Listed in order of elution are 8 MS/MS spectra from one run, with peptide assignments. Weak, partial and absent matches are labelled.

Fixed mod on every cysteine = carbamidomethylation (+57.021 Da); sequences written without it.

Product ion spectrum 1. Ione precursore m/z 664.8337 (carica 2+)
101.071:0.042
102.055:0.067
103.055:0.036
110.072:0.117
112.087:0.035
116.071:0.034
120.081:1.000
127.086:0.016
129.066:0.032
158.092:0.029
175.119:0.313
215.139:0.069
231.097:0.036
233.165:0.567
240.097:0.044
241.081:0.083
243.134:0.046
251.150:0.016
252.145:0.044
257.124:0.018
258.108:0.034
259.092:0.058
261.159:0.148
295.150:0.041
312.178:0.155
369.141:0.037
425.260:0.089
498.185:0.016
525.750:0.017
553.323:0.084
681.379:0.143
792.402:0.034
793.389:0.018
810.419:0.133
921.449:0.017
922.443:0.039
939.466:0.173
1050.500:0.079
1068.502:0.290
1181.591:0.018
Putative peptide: FLEEEQQLHR
How sure: very strong
Other contenders: nothing close
Backbone bonds with an ion: 9 of 9 | Protein: Trichohyalin (TCHH, Q07283) | Location: 1517-1526
Peak identities:
- F immonium, 120.08
- a2+, 233.17
- y1+, 175.12
- y8+, 1068.50
- y7+, 939.47
- y2+, 312.18
- b2+, 261.16
- y5+, 681.38
- y6+, 810.42
- H immonium, 110.07
- y3+, 425.26
- y4+, 553.32
- EE-H2O internal, 241.08
- y8-H2O+, 1050.50
- LE-CO internal, 215.14
- E immonium, 102.06
- EE internal, 259.09
- LE internal, 243.13
- EQ-H2O internal, 240.10
- Q immonium, 101.07
- y2-NH3+, 295.15
- y7-NH3+, 922.44
- EE-CO internal, 231.10
- R-NH3 immonium, 112.09
- EQ internal, 258.11
- y6-H2O+, 792.40
- y1-NH3+, 158.09
- y9+, 1181.59
- y6-NH3+, 793.39
- QQ internal, 257.12
- y8-H2O++, 525.75
- y7-H2O+, 921.45
- LH internal, 251.15

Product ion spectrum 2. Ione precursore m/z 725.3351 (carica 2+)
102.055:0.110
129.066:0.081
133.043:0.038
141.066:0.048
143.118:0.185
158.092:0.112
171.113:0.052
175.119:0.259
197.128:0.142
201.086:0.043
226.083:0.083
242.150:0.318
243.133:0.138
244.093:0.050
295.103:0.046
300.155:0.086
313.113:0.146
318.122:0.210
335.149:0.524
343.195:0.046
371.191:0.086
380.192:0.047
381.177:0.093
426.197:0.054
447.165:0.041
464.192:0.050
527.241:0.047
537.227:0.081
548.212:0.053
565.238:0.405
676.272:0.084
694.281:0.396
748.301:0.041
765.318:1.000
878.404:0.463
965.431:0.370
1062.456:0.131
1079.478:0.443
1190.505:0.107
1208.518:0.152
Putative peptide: AGLENSLAETECR
How sure: very strong
Other contenders: nothing close
Backbone bonds with an ion: 11 of 12 | Protein: Keratin, type I cytoskeletal 15 (KRT15, P19012) | Location: 344-356
Peak identities:
- y6+, 765.32
- y2+, 335.15
- y7+, 878.40
- y9+, 1079.48
- y4+, 565.24
- y5+, 694.28
- y8+, 965.43
- b3+, 242.15
- y1+, 175.12
- y2-NH3+, 318.12
- GL-CO internal, 143.12
- y10+, 1208.52
- LE internal, 243.13
- y9-NH3+, 1062.46
- y1-NH3+, 158.09
- E immonium, 102.06
- y10-H2O+, 1190.51
- GLE internal, 300.16
- b4+, 371.19
- y5-H2O+, 676.27
- EN-H2O internal, 226.08
- b2+, 129.07
- y4-NH3+, 548.21
- GL internal, 171.11
- EN internal, 244.09
- y3+, 464.19
- a4+, 343.20
- AE internal, 201.09
- y3-NH3+, 447.17
- C(cam) immonium, 133.04

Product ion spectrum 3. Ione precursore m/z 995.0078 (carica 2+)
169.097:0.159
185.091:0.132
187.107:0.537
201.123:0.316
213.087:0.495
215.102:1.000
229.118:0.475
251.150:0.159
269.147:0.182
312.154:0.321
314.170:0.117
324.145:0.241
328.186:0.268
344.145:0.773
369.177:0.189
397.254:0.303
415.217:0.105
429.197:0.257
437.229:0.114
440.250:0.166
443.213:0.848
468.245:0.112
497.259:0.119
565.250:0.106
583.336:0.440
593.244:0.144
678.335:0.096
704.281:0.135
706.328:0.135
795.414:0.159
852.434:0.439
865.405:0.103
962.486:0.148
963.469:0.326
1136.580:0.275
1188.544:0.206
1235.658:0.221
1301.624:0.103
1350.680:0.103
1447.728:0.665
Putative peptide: unknown

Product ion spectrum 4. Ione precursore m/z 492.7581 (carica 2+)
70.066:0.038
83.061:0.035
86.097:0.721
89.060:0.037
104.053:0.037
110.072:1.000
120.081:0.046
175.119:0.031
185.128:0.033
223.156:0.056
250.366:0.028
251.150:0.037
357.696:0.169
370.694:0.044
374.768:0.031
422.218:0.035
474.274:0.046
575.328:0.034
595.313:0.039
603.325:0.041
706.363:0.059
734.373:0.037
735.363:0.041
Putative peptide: LHMEWIR
How sure: strong
Other contenders: nothing close
Backbone bonds with an ion: 3 of 6 | Protein: Uncharacterized protein KIAA1614 (KIAA1614, Q5VZ46) | Location: 589-595
Peak identities:
- H immonium, 110.07
- L/I immonium, 86.10
- a2+, 223.16
- y4+, 603.33
- b2+, 251.15
- M immonium, 104.05
- y1+, 175.12

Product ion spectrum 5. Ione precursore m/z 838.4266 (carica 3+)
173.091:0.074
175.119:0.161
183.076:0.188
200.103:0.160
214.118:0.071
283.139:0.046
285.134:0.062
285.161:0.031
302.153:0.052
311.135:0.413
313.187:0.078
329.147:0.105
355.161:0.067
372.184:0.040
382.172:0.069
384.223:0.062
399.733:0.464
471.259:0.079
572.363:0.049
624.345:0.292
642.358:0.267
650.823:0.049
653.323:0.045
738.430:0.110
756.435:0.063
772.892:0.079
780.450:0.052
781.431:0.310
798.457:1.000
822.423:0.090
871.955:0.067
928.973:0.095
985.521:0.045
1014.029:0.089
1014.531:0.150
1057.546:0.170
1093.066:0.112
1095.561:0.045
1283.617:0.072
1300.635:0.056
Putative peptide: EAQASGLNVVMLGMAGADPEQLRR
How sure: very strong
Other contenders: nothing close
Backbone bonds with an ion: 12 of 23 | Protein: Collagen alpha-1(VII) chain (COL7A1, Q02388) | Location: 1179-1202
Peak identities:
- y6+, 798.46
- y6++, 399.73
- b3-H2O+, 311.14
- y6-NH3+, 781.43
- PEQLR internal, 624.35
- b2-H2O+, 183.08
- y20++, 1057.55
- y1+, 175.12
- AQ internal, 200.10
- y19++ isotope, 1014.53
- y21++, 1093.07
- b3+, 329.15
- y17++, 928.97
- y15++, 822.42
- y19++, 1014.03
- y14++, 772.89
- NVV internal, 313.19
- a2+, 173.09
- y12-NH3+, 1283.62
- NV internal, 214.12
- b4-H2O+, 382.17
- PEQ internal, 355.16
- y16++, 871.96
- GLNV internal, 384.22
- y12+, 1300.64
- y6-H2O+, 780.45
- MLG internal, 302.15
- y12++, 650.82
- y4+, 572.36
- y10-NH3+, 1095.56
- y18++, 985.52

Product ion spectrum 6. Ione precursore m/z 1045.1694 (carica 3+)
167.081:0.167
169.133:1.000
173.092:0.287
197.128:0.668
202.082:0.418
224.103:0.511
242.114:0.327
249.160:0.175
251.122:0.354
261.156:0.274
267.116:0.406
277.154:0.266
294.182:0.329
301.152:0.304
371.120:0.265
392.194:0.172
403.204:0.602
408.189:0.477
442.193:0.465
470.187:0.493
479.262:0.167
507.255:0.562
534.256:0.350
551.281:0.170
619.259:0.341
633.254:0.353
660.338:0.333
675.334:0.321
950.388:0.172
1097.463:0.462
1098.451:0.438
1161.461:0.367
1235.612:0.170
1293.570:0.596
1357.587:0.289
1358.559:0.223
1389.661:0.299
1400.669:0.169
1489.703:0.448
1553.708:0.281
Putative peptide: none found

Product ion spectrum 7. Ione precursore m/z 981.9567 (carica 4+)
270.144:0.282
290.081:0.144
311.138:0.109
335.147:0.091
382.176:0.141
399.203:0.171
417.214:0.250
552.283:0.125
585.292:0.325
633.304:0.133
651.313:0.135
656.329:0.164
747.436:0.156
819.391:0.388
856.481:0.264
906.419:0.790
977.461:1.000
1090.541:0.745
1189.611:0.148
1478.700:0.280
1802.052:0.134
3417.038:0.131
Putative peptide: VLAPATFYAICQQDSCHQEQVCEVIASYAHLCR
How sure: strong
Other contenders: nothing close
Backbone bonds with an ion: 8 of 32 | Protein: von Willebrand factor (VWF, P04275) | Location: 2153-2185
Peak identities:
- y8+, 977.46
- y7+, 906.42
- y9+, 1090.54
- y6+, 819.39
- y4+, 585.29
- PAT internal, 270.14
- PATF internal, 417.21
- y5+, 656.33
- y10+, 1189.61
- CE internal, 290.08
- FYA internal, 382.18
- y11-NH3++, 651.31
- FY internal, 311.14
- y2+, 335.15

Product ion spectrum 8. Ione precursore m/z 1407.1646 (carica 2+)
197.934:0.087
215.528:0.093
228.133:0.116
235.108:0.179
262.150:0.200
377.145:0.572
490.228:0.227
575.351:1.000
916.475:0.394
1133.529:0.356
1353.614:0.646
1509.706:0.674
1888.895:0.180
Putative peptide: DFNLLEQTETLGVGYGCPEDSLISR
How sure: strong
Other contenders: nothing close
Backbone bonds with an ion: 8 of 24 | Protein: Laminin subunit alpha-4 (LAMA4, Q16363) | Location: 1211-1235
Peak identities:
- y5+, 575.35
- y14+, 1509.71
- y12+, 1353.61
- b3+, 377.15
- y8+, 916.48
- y10+, 1133.53
- b4+, 490.23
- y2+, 262.15
- a2+, 235.11
- NL internal, 228.13

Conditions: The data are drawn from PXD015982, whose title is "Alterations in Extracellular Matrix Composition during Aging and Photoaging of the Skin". The sample originates from Homo sapiens. Conditions of this sample: material: skin, hip. Digestion protease: trypsin. Instrument of acquisition: LTQ Orbitrap Velos.